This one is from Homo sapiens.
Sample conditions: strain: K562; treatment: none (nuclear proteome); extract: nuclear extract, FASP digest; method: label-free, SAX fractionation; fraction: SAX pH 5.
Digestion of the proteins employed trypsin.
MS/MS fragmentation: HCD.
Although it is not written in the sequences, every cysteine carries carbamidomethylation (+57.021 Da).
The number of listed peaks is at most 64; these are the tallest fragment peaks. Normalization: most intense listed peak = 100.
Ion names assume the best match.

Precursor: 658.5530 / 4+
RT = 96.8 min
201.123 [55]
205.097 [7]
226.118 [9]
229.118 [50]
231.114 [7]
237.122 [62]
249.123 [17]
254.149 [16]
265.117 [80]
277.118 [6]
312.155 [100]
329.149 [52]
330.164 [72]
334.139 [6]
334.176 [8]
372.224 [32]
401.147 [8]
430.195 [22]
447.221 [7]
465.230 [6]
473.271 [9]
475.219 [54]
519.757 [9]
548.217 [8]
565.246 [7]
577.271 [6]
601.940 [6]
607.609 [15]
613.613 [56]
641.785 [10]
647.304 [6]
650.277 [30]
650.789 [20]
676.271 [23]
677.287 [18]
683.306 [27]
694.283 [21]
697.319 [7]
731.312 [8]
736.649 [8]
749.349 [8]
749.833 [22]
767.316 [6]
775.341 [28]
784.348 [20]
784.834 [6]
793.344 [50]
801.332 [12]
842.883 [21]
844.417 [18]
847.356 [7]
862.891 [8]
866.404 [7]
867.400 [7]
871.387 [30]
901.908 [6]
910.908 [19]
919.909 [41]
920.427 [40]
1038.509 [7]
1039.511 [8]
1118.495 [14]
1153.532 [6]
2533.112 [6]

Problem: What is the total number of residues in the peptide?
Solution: A total of 24 residues.

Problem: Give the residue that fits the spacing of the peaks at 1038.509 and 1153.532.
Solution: The interval measures 115.023 and matches asparagine (N) with deamidation, residue mass 115.027.

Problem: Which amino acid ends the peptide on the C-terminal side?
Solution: K = lysine.

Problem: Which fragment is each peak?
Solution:
ion	m/z
y(3)	372.22
y(4)	473.27
y(7)	844.42
y(9)	1038.51
y(9)++	519.76
y(10)	1153.53
y(10)++	577.27
y(11)++	641.79
y(13)++	749.83
y(15)++	842.88
y(16)++	871.39
y(17)++	919.91
y(17)+++	613.61
b(5)	565.25
b(6)	694.28
b(7)	793.34
y(12)-H2O++	697.32
y(14)-H2O++	784.35
y(14)-NH3++	784.83
y(16)-NH3++	862.89
y(17)-H2O++	910.91
b(4)-NH3	401.15
b(5)-NH3	548.22
b(6)-H2O	676.27
b(7)-H2O	775.34
internal-VPG	254.15
internal-GFE	334.14
y(9) isotope	1039.51

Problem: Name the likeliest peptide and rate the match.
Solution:
* QTMGFEVPGVSSEEN(+0.98)GHSFHTPQK, almost certain

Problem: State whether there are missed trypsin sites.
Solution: None.

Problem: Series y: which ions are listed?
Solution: y3, y4, y7, y9, y10, y11, y13, y15, y16 and y17.